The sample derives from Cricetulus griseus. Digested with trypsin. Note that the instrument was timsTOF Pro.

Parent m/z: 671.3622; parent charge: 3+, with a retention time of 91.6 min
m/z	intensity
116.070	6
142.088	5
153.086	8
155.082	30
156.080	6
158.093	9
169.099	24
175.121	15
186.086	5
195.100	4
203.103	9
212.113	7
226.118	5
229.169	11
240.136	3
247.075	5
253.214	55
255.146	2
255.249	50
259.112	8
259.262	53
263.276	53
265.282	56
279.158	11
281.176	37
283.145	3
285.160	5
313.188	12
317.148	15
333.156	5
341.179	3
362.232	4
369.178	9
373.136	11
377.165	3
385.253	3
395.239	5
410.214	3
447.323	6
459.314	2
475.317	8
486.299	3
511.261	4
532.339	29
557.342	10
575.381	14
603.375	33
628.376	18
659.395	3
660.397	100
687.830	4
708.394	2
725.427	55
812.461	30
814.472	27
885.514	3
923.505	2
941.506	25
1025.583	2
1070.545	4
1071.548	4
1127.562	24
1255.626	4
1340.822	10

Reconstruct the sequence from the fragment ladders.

Precursor m/z = 671.3622, charge = 3+, neutral mass = 2011.065 Da.

The y series goes from the C-terminus, and its starting value is water plus a proton (19.018):
y1 175.121: +156.103 = R
y3 385.253: +210.132 = a gap, perhaps L/I + P
y4 486.299: +101.046 = T
y5 557.342: +71.043 = A
y6 628.376: +71.034 = A
y7 725.427: +97.051 = P
y8 812.461: +87.034 = S
y9 941.506: +129.045 = E
y10 1070.545: +129.039 = E
y11 1127.562: +57.017 = G
y? 1255.626: +128.064 = a gap, perhaps Q, or A + G
The gap from the last y ion to the whole peptide (MH+) is 756.45, which corresponds to an unread stretch

b series, N-terminal residue first, counted from a proton (1.007):
b1 362.232: +361.225 = G with the terminal +304.21
b2 475.317: +113.085 = L/I
b3 532.339: +57.022 = G
b4 603.375: +71.036 = A
b5 660.397: +57.022 = G
b7 814.472: +154.075 = a gap, perhaps G + P
b8 885.514: +71.042 = A

From b 660.397, y 1255.626 and the neutral mass: 97.06 = P
From b 814.472, y 1255.626 and the neutral mass: 57.02 = G

Partial sequence: [+304.2071]-GLGAGPGAGEESPAAT[gap 210.132]R. L is written for L/I.

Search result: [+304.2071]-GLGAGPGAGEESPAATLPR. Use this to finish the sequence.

Gap 210.132 -> LP (210.137)
Whole peptide: calculated 2011.066 Da, measured 2011.065.

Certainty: firm
Annotation: 155.082 -> internal GP; 158.093 -> y1-NH3; 175.121 -> y1; 186.086 -> internal GAG; 226.118 -> internal AGP; 255.146 -> y2-NH3; 341.179 -> internal PAAT; 362.232 -> b1; 385.253 -> y3; 447.323 -> a2; 475.317 -> b2; 486.299 -> y4; 532.339 -> b3; 557.342 -> y5; 575.381 -> a4; 603.375 -> b4; 628.376 -> y6; 660.397 -> b5; 708.394 -> y7-NH3; 725.427 -> y7; 812.461 -> y8; 814.472 -> b7; 885.514 -> b8; 923.505 -> y9-H2O; 941.506 -> y9; 1070.545 -> y10; 1071.548 -> y10 isotope; 1127.562 -> y11; 1255.626 -> y13